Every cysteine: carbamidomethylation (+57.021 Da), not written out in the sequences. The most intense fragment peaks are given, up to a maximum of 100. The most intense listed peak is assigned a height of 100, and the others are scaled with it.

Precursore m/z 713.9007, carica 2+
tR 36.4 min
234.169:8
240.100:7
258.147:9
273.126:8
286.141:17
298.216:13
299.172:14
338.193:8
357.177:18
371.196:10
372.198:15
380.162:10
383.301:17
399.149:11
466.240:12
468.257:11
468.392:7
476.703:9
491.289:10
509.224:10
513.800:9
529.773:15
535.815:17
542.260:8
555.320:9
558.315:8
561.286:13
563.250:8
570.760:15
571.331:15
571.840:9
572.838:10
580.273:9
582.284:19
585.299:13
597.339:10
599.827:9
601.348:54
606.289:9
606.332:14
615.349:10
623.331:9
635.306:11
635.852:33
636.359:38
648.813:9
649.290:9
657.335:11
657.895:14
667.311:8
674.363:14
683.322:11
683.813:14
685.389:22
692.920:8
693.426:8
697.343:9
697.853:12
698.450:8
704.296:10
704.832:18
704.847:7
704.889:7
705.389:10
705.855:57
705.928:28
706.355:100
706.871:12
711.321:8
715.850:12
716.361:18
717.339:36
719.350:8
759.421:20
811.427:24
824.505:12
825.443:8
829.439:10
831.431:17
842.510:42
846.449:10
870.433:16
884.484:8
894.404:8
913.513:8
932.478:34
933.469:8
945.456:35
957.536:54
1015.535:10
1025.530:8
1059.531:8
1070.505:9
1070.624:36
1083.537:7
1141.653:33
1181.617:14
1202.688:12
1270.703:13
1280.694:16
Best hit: GVEAIDERPTLVK, 99%
Mods: none
Elemental formula: C62H107N17O21
Theoretical neutral mass: 1425.7827 Da
Precursor error: +2.9 ppm
Share of listed intensity explained: 27%
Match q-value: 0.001
Neutral mass: 1425.787 Da
Order not fixed by the main ion series: E7-R8, P9-L11
Peaks accounted for: y7 = 842.510; y8 = 957.536; y9 = 1070.624; y9^2 = 535.815; y10 = 1141.653; y10^2 = 571.331; y11 = 1270.703; y11^2 = 635.852; y12^2 = 685.389; b3 = 286.141; b4 = 357.177; b8 = 870.433; b11 = 1181.617; b12 = 1280.694; y7-18 = 824.505; a3 = 258.147; prec-18^2 = 704.889; prec-17^2 = 705.389; y11^2+i = 636.359

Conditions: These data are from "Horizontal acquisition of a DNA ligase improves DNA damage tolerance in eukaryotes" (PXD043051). Sampled organism(s): Adineta vaga. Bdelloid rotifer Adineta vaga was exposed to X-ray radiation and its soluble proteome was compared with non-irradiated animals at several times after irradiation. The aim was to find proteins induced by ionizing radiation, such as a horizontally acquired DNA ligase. Sample conditions: material: whole animal soluble protein extract. Proteins were digested with trypsin. Acquisition instrument: timsTOF Pro.